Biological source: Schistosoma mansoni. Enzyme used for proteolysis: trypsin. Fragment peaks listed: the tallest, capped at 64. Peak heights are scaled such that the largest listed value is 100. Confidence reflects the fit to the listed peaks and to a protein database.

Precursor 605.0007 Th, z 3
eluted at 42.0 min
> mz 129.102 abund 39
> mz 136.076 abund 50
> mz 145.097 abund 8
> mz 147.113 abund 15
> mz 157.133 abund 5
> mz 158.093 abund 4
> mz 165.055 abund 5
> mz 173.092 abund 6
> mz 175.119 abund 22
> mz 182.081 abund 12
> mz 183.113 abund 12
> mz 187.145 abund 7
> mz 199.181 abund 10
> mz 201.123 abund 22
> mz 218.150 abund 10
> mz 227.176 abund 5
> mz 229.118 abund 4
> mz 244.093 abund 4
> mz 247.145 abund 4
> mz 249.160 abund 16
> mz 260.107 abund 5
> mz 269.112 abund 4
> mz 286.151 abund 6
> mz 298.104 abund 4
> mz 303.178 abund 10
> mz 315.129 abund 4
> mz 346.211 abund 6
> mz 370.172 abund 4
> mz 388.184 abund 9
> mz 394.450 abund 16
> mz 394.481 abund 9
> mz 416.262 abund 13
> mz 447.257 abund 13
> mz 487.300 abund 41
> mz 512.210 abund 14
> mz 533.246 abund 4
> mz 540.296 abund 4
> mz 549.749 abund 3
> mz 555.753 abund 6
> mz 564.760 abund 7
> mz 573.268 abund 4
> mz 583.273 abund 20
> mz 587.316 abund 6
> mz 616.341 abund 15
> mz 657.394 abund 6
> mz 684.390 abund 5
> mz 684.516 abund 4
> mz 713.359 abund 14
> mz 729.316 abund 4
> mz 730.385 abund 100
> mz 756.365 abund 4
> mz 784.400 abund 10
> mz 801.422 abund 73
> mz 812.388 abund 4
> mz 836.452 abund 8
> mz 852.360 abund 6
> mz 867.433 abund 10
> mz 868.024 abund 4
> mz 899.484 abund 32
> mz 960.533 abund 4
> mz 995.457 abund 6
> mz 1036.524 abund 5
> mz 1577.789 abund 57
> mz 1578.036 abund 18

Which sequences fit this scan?
LLKAEETNLANEAIQR [0.99]

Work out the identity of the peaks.
mz,ion
730.39,y6
801.42,y7
487.30,y4
899.48,b8
175.12,y1
616.34,y5
713.36,y6-NH3
416.26,y3
784.40,y7-NH3
303.18,y2
199.18,a2
286.15,y2-NH3
684.39,b6
227.18,b2
244.09,int(NE)
158.09,y1-NH3
315.13,int(ANE)

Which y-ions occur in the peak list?
y1, y2, y3, y4, y5, y6 and y7.

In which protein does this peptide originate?
Eukaryotic translation initiation factor 3 subunit A (A0A3Q0KBG3), residues 606 to 621; it is shared, with other genes numbering 1.

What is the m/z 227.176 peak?
What appears at m/z 227.176 is b2, namely the first 2 residues (LL), charge 1+.